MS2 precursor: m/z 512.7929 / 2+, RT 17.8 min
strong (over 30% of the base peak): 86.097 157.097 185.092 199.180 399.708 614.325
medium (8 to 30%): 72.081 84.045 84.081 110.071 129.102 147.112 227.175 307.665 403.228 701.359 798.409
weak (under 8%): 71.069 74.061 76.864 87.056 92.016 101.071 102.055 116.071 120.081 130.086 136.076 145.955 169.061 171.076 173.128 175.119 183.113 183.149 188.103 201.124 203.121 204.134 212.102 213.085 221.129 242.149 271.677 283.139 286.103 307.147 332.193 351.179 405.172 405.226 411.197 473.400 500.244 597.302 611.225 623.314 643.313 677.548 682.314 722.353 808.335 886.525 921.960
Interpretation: LLPSPNAQGK (confident, 99%)
Formula: C45H77N13O14 | Calculated monoisotopic mass: 1023.5713 Da | Precursor mass error: -0.0 ppm | Matched intensity: 76% | Cleavages seen: 7 of 9 | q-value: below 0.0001 | Source protein: Uncharacterized protein LOC103517165 (LOC103517165, A0A1S3DGB2) | Residues: 191-200 | Organism: Diaphorina citri
Annotated peaks: 84.045 -> immonium Q-NH3; 84.081 -> immonium K-NH3; 86.097 -> immonium L/I; 87.056 -> immonium N; 101.071 -> immonium Q; 129.102 -> y1-H2O; 130.086 -> y1-NH3; 147.112 -> y1; 157.097 -> int. PS-CO; 185.092 -> int. PS; 199.180 -> a2; 204.134 -> y2; 212.102 -> int. PN; 227.175 -> b2; 283.139 -> int. PNA; 307.665 -> y6^2; 332.193 -> y3; 351.179 -> y7^2; 399.708 -> y8^2; 403.228 -> y4; 411.197 -> int. PNAQ; 500.244 -> y5-NH3; 597.302 -> y6-NH3; 614.325 -> y6; 701.359 -> y7; 798.409 -> y8

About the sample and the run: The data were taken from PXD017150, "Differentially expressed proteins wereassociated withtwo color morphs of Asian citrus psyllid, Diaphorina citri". Organism of origin: Diaphorina citri. Whole psyllids cryoground, TCA/acetone precipitation, urea/TEAB resuspension, DTT reduction, MMTS alkylation, trypsin digestion, MCX SPE cleanup; LC-MS/MS on a Q Exactive. Peptides were generated by digestion with trypsin. Spectra from Q Exactive.